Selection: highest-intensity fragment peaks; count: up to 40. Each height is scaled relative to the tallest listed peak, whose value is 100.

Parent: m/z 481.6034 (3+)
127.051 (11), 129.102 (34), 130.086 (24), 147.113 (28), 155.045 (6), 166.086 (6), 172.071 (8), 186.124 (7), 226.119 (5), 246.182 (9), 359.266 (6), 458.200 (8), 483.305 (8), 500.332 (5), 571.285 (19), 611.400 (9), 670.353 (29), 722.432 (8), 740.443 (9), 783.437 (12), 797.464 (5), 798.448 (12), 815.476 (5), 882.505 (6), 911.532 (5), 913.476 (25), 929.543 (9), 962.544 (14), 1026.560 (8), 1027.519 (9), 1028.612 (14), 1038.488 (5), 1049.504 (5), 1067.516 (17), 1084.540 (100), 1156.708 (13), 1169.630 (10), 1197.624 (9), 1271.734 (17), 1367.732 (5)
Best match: GNDKVIREGDIVK
ID confidence: 99%
Modifications: none
Theoretical neutral mass: 1441.7889 Da
Share of listed intensity explained: 60%
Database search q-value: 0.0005
From protein: ATP synthase subunit alpha, mitochondrial (atp-1, Q9XXK1)
Taxon: Caenorhabditis elegans
Observed mass: 1441.788 Da
Stretches of unproven order: G1-N2, I6-D10
Matched peaks: 147.11 y1; 246.18 y2; 359.27 y3; 929.54 y8; 1028.61 y9; 1156.71 y10; 1271.73 y11; 172.07 b2; 1084.54 b10; 1197.62 b11; 129.10 y1-H2O; 130.09 y1-NH3; 798.45 y7-H2O; 911.53 y8-H2O; 155.05 b2-NH3; 1067.52 b10-NH3; 1169.63 a11; 458.20 int. REGD

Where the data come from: Species sampled: Caenorhabditis elegans. Conditions of this sample: strain: syp-4::ha(ie29); gfp::cosa-1(meIs8); genotype: HA-tagged SYP-4, GFP-tagged COSA-1; material: meiotic nuclei from germline; time: young adult (48 hours after L1); medium: peptone-enriched nematode growth medium with E. coli OP50; treatment: bait: anti-HA antibody (SYP-4::HA); extract: anti-HA immunoprecipitation, in-gel digestion. Digested with chymotrypsin.